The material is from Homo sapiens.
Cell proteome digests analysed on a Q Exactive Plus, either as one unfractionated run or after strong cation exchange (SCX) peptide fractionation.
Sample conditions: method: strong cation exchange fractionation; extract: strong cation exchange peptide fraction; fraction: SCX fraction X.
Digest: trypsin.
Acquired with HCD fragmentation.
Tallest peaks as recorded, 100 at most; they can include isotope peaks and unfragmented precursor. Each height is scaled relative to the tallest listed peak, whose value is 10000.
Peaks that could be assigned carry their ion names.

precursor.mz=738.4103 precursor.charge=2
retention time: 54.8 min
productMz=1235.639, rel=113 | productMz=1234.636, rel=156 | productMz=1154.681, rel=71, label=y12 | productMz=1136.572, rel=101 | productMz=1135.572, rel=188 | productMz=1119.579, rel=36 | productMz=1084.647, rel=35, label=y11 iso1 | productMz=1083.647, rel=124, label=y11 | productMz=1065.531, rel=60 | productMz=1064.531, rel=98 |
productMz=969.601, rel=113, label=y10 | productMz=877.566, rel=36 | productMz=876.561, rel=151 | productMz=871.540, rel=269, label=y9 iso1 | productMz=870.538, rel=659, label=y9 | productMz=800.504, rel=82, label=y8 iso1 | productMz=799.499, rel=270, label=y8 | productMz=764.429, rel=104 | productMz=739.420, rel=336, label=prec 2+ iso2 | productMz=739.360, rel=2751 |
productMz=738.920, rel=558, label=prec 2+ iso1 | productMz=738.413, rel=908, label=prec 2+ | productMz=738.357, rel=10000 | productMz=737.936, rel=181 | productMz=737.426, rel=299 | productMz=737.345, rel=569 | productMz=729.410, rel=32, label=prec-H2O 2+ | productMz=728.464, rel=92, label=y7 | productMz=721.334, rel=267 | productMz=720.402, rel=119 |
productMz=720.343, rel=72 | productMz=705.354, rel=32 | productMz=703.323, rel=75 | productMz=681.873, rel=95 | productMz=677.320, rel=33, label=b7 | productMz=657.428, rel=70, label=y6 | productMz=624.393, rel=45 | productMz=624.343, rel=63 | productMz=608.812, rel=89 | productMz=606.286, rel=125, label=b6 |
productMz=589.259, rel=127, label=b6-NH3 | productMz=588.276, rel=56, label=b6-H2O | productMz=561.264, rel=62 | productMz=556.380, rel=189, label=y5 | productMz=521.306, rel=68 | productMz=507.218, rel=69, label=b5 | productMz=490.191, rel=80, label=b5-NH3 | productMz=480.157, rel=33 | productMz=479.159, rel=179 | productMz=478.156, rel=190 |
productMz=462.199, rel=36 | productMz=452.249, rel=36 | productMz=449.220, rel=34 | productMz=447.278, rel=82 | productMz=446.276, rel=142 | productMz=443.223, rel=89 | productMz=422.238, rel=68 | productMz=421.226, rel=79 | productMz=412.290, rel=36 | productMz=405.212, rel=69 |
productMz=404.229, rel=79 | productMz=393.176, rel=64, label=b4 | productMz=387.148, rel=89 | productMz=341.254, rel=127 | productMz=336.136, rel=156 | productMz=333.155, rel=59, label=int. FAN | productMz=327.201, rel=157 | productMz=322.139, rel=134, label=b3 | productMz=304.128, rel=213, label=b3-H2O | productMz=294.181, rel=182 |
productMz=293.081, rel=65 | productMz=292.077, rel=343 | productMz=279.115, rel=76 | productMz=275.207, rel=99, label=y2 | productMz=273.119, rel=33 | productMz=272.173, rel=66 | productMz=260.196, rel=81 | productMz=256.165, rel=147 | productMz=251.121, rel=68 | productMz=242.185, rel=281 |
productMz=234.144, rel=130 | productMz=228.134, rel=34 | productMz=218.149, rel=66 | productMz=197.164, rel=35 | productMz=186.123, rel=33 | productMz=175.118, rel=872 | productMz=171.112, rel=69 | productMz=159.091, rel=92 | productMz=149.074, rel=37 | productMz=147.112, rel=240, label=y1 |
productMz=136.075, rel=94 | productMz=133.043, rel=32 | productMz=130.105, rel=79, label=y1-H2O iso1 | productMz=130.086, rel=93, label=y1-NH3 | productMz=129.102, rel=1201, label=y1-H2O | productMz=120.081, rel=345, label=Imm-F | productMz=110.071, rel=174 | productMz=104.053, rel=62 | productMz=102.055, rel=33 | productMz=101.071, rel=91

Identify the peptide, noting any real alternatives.
SSFANVAAATPAIKK (firm)

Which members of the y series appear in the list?
y1, y2, y5, y6, y7, y8, y9, y10, y11 and y12.

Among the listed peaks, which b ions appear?
b3, b4, b5, b6 and b7.

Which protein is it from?
Death-inducer obliterator 1 (DIDO1, Q9BTC0), residues 571 to 585.

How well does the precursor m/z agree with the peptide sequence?
Theoretical m/z = 738.4145, thus error = -5.6 ppm.